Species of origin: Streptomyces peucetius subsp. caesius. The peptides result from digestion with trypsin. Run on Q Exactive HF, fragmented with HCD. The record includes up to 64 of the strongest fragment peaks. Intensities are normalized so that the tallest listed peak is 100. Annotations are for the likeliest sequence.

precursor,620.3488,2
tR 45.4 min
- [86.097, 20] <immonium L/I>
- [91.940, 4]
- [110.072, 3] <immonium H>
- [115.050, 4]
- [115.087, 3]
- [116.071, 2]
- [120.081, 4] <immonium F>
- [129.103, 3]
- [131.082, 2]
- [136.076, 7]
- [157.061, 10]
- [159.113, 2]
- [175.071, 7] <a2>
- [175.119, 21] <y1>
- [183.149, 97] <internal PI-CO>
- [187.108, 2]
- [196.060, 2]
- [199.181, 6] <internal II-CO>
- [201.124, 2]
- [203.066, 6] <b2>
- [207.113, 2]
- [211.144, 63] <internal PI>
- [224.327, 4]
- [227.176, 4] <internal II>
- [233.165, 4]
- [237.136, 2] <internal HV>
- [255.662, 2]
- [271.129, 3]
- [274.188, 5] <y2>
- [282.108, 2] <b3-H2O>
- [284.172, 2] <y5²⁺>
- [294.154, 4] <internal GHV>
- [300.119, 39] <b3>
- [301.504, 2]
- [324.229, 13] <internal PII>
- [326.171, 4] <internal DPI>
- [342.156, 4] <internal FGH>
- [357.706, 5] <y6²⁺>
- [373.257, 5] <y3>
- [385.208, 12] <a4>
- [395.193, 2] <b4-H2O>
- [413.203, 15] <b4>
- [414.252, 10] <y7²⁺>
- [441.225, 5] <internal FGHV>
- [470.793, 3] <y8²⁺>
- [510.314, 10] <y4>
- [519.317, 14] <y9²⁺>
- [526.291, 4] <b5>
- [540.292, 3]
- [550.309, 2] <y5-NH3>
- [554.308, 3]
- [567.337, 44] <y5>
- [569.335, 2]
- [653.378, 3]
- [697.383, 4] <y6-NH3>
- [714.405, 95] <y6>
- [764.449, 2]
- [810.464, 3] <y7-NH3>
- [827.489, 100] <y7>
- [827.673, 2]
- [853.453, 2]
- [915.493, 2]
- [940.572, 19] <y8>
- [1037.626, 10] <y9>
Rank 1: SDPIIFGHVVR
How sure: 0.99
Modifications: none; Elemental formula: C57H90N16O15; Calculated monoisotopic mass: 1238.6772 Da; Mass error: +4.7 ppm; Backbone bonds with an ion: 9 of 10; Protein: Isocitrate dehydrogenase [NADP] (OGH68_02870, A0ABY6I0M4); Position in protein: 262-272; Order not fixed by the main ion series: S1-D2